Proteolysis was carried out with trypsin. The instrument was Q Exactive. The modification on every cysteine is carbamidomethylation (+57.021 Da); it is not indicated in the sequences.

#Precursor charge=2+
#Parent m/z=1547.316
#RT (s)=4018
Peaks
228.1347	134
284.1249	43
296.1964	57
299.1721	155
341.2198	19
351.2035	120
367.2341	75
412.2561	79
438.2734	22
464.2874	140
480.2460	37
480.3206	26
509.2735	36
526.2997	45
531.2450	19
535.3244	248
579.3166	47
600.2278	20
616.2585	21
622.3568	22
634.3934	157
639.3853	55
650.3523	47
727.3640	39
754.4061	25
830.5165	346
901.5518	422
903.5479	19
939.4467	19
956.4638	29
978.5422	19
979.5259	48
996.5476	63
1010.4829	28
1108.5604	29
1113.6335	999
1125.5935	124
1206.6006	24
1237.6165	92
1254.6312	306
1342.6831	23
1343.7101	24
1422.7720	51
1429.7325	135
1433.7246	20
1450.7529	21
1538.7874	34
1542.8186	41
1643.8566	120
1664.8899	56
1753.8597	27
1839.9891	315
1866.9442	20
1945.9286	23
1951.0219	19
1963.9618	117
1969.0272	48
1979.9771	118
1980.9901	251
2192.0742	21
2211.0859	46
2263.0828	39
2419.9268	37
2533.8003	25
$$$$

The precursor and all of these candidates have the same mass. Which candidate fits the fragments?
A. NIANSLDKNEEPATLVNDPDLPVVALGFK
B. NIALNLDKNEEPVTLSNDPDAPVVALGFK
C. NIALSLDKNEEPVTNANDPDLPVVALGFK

NIALNLDKNEEPVTLSNDPDAPVVALGFK, option B.

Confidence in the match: firm, 99%
Marked peaks:
b(2): 228.13
int. PDA: 284.12
int. PVV: 296.20
b(3): 299.17
int. LNL: 341.22
y(3): 351.20
int. APVV: 367.23
b(4): 412.26
y(4): 464.29
int. PDAPV: 480.25
int. PVVAL: 480.32
b(5)-NH3: 509.27
b(5): 526.30
y(5): 535.32
int. PDAPVV: 579.32
b(6)-NH3: 622.36
y(6): 634.39
b(6): 639.39
b(7): 754.41
y(8): 830.52
y(9): 901.55
b(9)-H2O: 978.54
b(9)-NH3: 979.53
b(9): 996.55
b(10)-NH3: 1108.56
y(11): 1113.63
b(10): 1125.59
b(11)-NH3: 1237.62
b(11): 1254.63
y(14): 1429.73
b(13): 1450.75
p-NH3++: 1538.79
y(15): 1542.82
y(16): 1643.86
b(15): 1664.89
y(18): 1839.99
y(19)-H2O: 1951.02
b(18)-NH3: 1963.96
y(19): 1969.03
b(18): 1980.99